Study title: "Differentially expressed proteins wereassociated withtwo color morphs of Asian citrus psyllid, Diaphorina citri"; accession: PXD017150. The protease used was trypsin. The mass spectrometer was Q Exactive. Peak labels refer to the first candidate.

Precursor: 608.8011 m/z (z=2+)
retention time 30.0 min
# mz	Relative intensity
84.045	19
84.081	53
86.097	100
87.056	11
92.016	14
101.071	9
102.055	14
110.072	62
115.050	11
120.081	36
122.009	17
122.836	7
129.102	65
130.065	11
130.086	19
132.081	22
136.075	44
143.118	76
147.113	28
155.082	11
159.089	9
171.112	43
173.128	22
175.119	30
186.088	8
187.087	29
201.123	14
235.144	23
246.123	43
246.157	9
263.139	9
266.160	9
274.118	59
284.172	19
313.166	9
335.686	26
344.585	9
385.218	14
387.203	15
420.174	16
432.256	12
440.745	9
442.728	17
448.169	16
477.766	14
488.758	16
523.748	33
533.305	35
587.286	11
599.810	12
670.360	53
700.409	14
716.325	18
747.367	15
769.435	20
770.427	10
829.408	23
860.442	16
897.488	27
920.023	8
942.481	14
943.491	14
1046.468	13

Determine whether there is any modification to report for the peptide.
Yes (methylthio (MMTS) blocking on C3).

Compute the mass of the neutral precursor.
Subtract 1.00728 from the m/z and multiply the result by 2: 1215.588 Da.

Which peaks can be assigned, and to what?
86.097  immonium L/I
143.118  a2
110.072  immonium H
670.360  y6
171.112  b2
533.305  y5
523.748  y10++
175.119  y1
897.488  y9
335.686  y6++
769.435  y7
448.169  b5
420.174  a5
385.218  y7++
1046.468  y10
432.256  y4
246.157  y2

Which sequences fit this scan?
GLC(mmts)GAVHTSVAR 0.99